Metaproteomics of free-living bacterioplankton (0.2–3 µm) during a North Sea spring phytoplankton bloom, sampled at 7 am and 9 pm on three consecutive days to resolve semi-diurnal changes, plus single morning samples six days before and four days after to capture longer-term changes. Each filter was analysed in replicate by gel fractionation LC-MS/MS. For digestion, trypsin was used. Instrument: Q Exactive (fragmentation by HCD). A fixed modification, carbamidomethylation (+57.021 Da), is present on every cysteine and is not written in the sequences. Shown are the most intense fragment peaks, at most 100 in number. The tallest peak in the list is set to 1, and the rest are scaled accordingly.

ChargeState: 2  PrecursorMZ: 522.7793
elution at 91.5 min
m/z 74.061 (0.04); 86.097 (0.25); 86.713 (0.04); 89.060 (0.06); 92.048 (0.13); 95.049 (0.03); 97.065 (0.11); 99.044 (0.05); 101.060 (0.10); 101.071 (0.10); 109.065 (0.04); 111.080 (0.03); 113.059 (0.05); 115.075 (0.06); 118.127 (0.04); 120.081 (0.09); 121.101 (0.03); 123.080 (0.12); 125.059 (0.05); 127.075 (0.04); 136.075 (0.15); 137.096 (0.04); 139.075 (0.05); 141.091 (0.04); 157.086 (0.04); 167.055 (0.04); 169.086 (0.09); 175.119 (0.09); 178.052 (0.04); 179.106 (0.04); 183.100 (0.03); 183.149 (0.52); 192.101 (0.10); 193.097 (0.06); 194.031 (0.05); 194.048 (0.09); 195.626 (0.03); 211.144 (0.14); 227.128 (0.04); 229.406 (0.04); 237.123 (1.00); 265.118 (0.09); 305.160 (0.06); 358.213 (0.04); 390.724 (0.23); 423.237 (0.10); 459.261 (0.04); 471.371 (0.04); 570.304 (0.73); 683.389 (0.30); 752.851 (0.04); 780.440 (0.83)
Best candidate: TYPIFTFR 95%
Elemental formula: C52H73N11O12
Error: +0.0 ppm
Bond coverage: 5 of 7
Precursor neutral mass: 1043.544 Da
Stretches of unproven order: T1-Y2, T6-F7
Identified fragments: 175.119 is y1, 423.237 is y3, 570.304 is y4, 683.389 is y5, 780.440 is y6, 390.724 is y6 2+, 265.118 is b2, 305.160 is y2-NH3, 74.061 is a1, 237.123 is a2, 183.149 is int. PI-CO, 211.144 is int. PI, 358.213 is int. PIF, 459.261 is int. PIFT, 86.097 is imm L/I, 120.081 is imm F, 136.075 is imm Y